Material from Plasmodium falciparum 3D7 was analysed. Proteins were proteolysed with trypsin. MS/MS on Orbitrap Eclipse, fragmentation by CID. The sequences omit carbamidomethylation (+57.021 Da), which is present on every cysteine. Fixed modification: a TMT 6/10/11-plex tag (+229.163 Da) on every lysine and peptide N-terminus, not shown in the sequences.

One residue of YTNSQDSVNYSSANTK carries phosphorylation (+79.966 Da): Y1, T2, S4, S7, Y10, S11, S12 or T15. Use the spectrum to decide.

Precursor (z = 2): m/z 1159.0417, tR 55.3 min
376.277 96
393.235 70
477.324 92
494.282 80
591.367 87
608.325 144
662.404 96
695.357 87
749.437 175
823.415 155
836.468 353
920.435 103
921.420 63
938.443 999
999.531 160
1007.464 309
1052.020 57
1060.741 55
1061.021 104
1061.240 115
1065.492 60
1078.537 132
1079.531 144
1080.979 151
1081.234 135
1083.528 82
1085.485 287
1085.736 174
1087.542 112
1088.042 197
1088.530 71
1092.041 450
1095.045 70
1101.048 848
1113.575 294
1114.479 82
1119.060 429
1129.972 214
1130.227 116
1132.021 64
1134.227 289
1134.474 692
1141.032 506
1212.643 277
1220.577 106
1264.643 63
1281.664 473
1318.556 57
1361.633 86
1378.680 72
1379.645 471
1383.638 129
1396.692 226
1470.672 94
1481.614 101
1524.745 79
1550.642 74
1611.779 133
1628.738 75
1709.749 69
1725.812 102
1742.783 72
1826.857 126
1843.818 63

S7 bears the modification, and the peptide is YTNSQDS(+79.97)VNYSSANTK. b5 at 823.415, b6 at 938.443 and y10 at 1379.645 will fit S7 but will not fit S4. Judged by y7 at 999.531, y8 at 1113.575 and y9 at 1212.643, the fit is to S7 and not to Y10. There is a fit between y6 at 836.468, y8 at 1113.575 and y9 at 1212.643 and S7, and none between y6 at 836.468, y8 at 1113.575 and y9 at 1212.643 and S11.

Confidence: 0.99
Assignments:
- y1, 376.28
- b1, 393.24
- y2, 477.32
- b2, 494.28
- y3, 591.37
- b3, 608.33
- y4, 662.40
- b4, 695.36
- y5, 749.44
- b5, 823.42
- y6, 836.47
- b6-H2O, 920.44
- b6-NH3, 921.42
- b6, 938.44
- y7, 999.53
- b7-H3PO4, 1007.46
- y8, 1113.58
- y9, 1212.64
- b9-H3PO4, 1220.58
- y10-H3PO4, 1281.66
- b9, 1318.56
- y10-H2O, 1361.63
- y10, 1379.65
- b10-H3PO4, 1383.64
- y11-H3PO4, 1396.69
- b11-H3PO4, 1470.67
- b10, 1481.61
- y12-H3PO4, 1524.75
- b11-H2O, 1550.64
- y13-H3PO4, 1611.78
- b13-H3PO4, 1628.74
- y13, 1709.75
- y14-H3PO4, 1725.81
- b14-H3PO4, 1742.78
- b15-H3PO4, 1843.82